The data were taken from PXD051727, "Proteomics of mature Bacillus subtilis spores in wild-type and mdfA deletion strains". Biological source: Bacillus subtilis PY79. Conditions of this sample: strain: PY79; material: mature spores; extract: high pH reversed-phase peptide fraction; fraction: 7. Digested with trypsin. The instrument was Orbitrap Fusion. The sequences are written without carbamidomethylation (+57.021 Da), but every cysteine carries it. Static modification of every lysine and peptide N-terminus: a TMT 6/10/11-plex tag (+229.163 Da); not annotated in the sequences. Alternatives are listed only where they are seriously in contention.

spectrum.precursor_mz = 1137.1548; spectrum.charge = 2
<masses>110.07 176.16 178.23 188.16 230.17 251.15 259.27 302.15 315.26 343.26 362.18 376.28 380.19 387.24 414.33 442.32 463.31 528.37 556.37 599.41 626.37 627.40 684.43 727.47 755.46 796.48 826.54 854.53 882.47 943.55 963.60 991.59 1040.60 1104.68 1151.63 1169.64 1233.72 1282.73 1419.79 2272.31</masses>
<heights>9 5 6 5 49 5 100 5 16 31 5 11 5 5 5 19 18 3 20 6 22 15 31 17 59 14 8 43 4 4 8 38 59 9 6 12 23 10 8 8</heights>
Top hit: LVNAGAVHLEPFGIYSK
Confidence: near certain, 99%
Mods: only the fixed ones
Formula: C101[13C]8H171N23[15N]2O27
Precursor error: -1.5 ppm
Share of listed intensity explained: 82%
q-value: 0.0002
Protein: Methionine-binding lipoprotein MetQ (metQ, O32167)
Location: 103-119
Neutral mass: 2272.295 Da
Assigned peaks:
y1: 376.28
y2: 463.31
y3: 626.37
y5: 796.48
y6: 943.55
y7: 1040.60
y8: 1169.64
y9: 1282.73
y10: 1419.79
b1: 343.26
b2: 442.32
b3: 556.37
b4: 627.40
b5: 684.43
b6: 755.46
b7: 854.53
b8: 991.59
b9: 1104.68
b10: 1233.72
y8-H2O: 1151.63
a1: 315.26
a2: 414.33
a3: 528.37
a4: 599.41
a6: 727.47
a7: 826.54
a8: 963.60
int HL: 251.15
int PFG: 302.15
int HLE-H2O: 362.18
int HLE: 380.19
Imm-H: 110.07
whole tag: 230.17